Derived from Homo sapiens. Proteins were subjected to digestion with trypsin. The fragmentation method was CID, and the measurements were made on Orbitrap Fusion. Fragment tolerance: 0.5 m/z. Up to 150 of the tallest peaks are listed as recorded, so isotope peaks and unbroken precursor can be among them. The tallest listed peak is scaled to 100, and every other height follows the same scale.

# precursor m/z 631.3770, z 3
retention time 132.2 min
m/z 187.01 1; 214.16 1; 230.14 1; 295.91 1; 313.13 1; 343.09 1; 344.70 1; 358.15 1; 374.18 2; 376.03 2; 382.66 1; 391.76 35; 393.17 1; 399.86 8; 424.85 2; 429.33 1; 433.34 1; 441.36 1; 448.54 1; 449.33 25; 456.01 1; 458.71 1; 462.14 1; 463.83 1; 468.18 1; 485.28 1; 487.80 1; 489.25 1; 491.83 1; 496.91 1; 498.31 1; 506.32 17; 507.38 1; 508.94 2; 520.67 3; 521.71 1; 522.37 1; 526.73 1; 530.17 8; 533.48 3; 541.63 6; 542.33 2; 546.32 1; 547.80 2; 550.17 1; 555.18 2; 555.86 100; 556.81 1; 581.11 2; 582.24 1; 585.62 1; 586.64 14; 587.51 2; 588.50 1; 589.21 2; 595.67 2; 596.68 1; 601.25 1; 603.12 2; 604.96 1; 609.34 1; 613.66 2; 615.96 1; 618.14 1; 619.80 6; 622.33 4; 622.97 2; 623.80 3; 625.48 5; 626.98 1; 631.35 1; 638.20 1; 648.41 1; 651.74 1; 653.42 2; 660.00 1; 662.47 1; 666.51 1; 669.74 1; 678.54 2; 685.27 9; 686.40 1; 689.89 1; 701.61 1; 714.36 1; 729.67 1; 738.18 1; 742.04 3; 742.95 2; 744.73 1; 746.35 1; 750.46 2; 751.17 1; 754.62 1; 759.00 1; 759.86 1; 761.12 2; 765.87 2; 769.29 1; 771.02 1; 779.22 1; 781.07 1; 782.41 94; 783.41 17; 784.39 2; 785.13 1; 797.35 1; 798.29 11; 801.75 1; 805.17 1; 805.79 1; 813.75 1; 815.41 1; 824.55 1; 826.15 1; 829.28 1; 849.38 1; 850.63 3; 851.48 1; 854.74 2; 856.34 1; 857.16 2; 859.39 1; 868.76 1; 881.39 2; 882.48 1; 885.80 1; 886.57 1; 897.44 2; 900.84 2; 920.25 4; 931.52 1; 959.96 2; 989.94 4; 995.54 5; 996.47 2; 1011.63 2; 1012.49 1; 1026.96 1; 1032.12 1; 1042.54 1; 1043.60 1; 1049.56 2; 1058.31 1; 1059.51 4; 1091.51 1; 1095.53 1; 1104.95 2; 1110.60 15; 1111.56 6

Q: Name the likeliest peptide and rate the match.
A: (+229.16)-DIQVIVNVPPTIQAR (99%)

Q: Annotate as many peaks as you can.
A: 782.41 [y7], 391.76 [y7²⁺], 995.54 [y9], 547.80 [y10²⁺], 798.29 [b5], 399.86 [b5²⁺], 449.33 [b6²⁺], 1011.63 [b7], 506.32 [b7²⁺], 1110.60 [b8], 555.86 [b8²⁺], 850.63 [b14-H2O²⁺], 685.27 [y6 or b4], 625.48 [prec-H2O³⁺], 783.41 [y7+i], 996.47 [y9+i], 1012.49 [b7+i], 1111.56 [b8+i]

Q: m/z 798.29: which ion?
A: The signal at m/z 798.29 is annotated b5: the first 5 residues (DIQVI), charge 1+.

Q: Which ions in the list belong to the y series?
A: y7, y9 and y10.

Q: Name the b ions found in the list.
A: b5, b6, b7 and b8.

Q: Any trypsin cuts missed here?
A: No missed sites.